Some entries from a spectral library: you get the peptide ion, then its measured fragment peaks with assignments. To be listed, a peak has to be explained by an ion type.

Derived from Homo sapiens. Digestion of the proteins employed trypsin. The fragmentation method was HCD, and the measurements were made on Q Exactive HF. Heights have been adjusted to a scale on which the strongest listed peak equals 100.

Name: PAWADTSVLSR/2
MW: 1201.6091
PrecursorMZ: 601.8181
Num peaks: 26
86.0973 100 L/I immonium
88.0403 3 D immonium
141.1028 58 a2
158.0948 4 y1-NH3
159.0926 68 W immonium
169.0983 67 b2
175.1195 21 y1
201.1262 8 LS internal
217.0831 5 DT internal
262.1511 6 y2
355.1758 21 b3
375.2418 8 y3
398.2244 4 a4
426.2139 12 b4
509.2563 6 y9-NH3^2+
541.2496 5 b5
561.3393 13 y5
662.3873 40 y6
759.4113 4 y7-H2O
777.4157 44 y7
830.4325 4 y8-H2O
848.4497 69 y8
1016.5232 4 y9-H2O
1017.5022 5 y9-NH3
1034.5322 61 y9
1105.5756 29 y10
Estimated confidence: 99%